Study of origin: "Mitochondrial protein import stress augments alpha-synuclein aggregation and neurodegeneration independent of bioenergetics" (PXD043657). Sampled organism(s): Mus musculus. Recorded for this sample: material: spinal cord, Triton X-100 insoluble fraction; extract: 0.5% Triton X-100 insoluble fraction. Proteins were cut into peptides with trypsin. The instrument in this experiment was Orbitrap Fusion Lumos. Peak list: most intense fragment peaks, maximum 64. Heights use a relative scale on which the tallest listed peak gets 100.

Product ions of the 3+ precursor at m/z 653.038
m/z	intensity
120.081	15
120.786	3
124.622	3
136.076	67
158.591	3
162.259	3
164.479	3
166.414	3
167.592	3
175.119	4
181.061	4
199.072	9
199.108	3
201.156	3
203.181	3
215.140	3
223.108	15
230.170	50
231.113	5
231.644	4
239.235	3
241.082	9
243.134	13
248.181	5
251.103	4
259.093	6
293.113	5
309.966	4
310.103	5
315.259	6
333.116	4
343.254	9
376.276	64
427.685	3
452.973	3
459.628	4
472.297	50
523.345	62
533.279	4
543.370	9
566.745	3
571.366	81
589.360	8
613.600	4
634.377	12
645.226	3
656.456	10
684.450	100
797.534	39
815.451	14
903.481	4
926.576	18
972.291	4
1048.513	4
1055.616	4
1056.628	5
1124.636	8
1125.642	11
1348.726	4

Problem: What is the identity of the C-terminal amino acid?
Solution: The residue is lysine (K).

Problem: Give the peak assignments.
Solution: 684.450 b4 | 571.366 b3 | 136.076 imm Y | 376.276 y1 | 523.345 y2 | 230.170 whole tag | 472.297 b2 | 797.534 b5 | 926.576 b6 | 223.108 internal-SY-CO | 120.081 imm F | 815.451 y4 | 243.134 internal-IE | 634.377 y3-H2O | 1125.642 b8-H2O isotope | 656.456 a4 | 241.082 internal-EE-H2O | 343.254 b1 | 543.370 a3 | 1124.636 b8-H2O | 259.093 internal-EE | 315.259 a1 | 293.113 internal-YE | 251.103 internal-SY | 1055.616 b7 | 215.140 internal-IE-CO

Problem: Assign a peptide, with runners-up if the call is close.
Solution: [TMT6plex]-LEVIIEESYEFK[TMT6plex], almost certain, 99%

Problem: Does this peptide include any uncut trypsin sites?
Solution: None.